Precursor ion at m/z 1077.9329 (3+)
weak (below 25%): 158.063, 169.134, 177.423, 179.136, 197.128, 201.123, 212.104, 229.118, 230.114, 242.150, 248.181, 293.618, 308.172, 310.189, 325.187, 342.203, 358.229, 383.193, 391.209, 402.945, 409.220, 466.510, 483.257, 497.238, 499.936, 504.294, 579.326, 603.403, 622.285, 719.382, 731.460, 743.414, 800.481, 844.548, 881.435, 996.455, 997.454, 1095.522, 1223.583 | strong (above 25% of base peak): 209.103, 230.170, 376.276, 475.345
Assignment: AHVTLGC[+57.0215]AADVQPVQTGLDLLDILQQVK[+229.1629] [90%]
Mass error: +7.2 ppm; Share of listed intensity explained: 78%; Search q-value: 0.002; From protein: 2',3'-cyclic-nucleotide 3'-phosphodiesterase (Cnp, P16330); Organism: Mus musculus; Order not fixed by the main ion series: A1-H2, L5-G6, C7-A9, P13-I23
Fragment assignments: {"y1": 376.276, "y2": 475.345, "y3": 603.403, "y4": 731.460, "y5": 844.548, "b2": 209.103, "b3": 308.172, "b4": 409.220, "b6": 579.326, "b9": 881.435, "b10": 996.455, "b11": 1095.522, "b12": 1223.583, "b4-H2O": 391.209, "b5-H2O": 504.294, "internal PV-CO": 169.134, "internal PV": 197.128, "internal VT": 201.123, "internal QT-H2O": 212.104, "internal LD": 229.118, "internal QT": 230.114, "internal LQ": 242.150, "internal VQP": 325.187, "internal LDL": 342.203, "internal PVQTG": 483.257, "cleaved tag": 230.170, "b10+i": 997.454}

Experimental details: Derived from Mus musculus. Experimental condition: material: spinal cord, Triton X-100 insoluble fraction; extract: 0.5% Triton X-100 insoluble fraction. Protein digestion was performed with trypsin. Analysis was carried out on Orbitrap Fusion Lumos.